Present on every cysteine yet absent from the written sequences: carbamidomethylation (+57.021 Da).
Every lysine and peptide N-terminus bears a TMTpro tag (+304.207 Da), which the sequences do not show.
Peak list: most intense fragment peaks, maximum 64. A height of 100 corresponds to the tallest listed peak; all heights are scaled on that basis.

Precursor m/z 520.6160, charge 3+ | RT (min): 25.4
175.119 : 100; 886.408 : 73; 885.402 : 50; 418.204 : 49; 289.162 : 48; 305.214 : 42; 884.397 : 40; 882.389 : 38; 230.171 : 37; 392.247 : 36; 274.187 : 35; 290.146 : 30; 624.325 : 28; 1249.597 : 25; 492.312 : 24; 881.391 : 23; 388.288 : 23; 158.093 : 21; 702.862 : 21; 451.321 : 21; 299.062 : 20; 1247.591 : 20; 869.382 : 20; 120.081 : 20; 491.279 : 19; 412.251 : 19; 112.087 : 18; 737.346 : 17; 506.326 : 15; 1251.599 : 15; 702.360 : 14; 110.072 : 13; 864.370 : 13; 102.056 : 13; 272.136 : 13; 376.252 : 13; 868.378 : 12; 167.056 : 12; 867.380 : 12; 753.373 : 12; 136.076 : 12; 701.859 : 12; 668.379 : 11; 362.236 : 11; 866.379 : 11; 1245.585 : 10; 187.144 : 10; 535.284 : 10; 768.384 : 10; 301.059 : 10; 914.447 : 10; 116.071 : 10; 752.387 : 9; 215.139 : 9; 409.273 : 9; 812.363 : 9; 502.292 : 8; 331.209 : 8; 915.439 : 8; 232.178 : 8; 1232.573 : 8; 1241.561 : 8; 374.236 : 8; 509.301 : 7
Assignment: ADMDESKR
Confidence: very high, 98%
PTMs: only the fixed ones; Monoisotopic mass: 1558.8270 Da; Error: -0.6 ppm; Cleavages seen: 4 of 7; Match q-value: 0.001
Interpreted peaks:
ion	m/z
immonium E	102.06
immonium R-NH3	112.09
y(1)-NH3	158.09
y(1)	175.12
intact tag	305.21
b(1)	376.25
y(4)²⁺	412.25
b(2)	491.28
y(6)²⁺	535.28
b(4)	737.35

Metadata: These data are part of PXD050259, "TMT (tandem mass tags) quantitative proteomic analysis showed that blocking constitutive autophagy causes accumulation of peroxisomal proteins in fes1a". Source organism: Arabidopsis thaliana. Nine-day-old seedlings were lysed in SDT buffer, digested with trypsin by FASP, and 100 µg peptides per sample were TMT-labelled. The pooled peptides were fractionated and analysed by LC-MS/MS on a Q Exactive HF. Conditions of this sample: material: seedlings; medium: MS solid medium. Cleavage enzyme: trypsin. Which instrument and fragmentation? Q Exactive HF and HCD.